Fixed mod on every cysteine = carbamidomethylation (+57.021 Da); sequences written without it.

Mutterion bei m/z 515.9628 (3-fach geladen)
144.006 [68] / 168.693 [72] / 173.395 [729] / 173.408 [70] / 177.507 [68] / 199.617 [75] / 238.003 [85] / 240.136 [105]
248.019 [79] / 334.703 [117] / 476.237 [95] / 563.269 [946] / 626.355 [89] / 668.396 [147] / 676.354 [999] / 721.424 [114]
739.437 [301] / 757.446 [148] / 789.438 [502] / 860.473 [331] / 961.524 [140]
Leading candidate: LGSLTLTALLSEAEK
Confidence in the match: 0.90
Modified residues: none
Molecular formula: C68H120N16O24
Calculated monoisotopic mass: 1544.8661 Da
Mass error: +0.3 ppm
Bond coverage: 6 of 14
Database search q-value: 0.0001
Protein: Integration host factor-like helix-two turn-helix domain-containing protein (FEAC_19520, A0A0D8FVS0)
Explained peaks: y6 at 676.354, y5 at 563.269, y7 at 789.438, y8 at 860.473, b8-H2O at 739.437, b8 at 757.446, b7-H2O at 668.396, y9 at 961.524, b3-H2O at 240.136, y4 at 476.237

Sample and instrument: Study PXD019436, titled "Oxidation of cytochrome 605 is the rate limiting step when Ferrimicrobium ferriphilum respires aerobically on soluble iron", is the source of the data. Taxon: Ferrimicrobium acidiphilum DSM 19497. Sample details: run type: fraction series; strain: DSM 19497; material: cells; fraction: basic reverse phase fraction 02. Proteins were cut into peptides with trypsin. For these measurements the instrument was Orbitrap Fusion and fragmentation was done by HCD.